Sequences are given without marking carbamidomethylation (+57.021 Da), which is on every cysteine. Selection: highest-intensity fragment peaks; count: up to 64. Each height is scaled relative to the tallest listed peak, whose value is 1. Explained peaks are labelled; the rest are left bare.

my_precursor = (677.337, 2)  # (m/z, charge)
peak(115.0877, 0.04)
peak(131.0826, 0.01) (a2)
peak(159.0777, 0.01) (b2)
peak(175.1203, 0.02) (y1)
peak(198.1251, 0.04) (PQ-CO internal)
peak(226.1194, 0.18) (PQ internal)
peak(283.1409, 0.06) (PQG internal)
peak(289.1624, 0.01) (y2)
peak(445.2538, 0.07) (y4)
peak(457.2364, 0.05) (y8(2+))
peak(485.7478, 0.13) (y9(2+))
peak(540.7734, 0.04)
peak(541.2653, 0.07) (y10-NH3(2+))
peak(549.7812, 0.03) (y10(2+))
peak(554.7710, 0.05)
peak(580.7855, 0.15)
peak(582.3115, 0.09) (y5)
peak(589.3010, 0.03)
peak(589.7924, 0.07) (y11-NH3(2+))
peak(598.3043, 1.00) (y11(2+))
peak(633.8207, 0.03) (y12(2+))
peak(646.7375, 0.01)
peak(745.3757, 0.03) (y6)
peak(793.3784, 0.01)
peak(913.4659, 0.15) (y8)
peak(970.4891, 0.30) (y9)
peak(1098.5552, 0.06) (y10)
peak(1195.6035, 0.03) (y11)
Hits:
  SAPQGPAYHGVNR [confident, 99%]
Modified residues: none
Formula: C58H88N20O18
Calculated monoisotopic mass: 1352.6585 Da
Bonds covered: 10 of 12
Source protein: AT-rich interactive domain-containing protein 1A (ARID1A, O14497)
Protein's organism: Homo sapiens
Residues whose order the peaks leave open: P6-A7, G10-V11

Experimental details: The sample was prepared from Homo sapiens. Ions fragmented via HCD.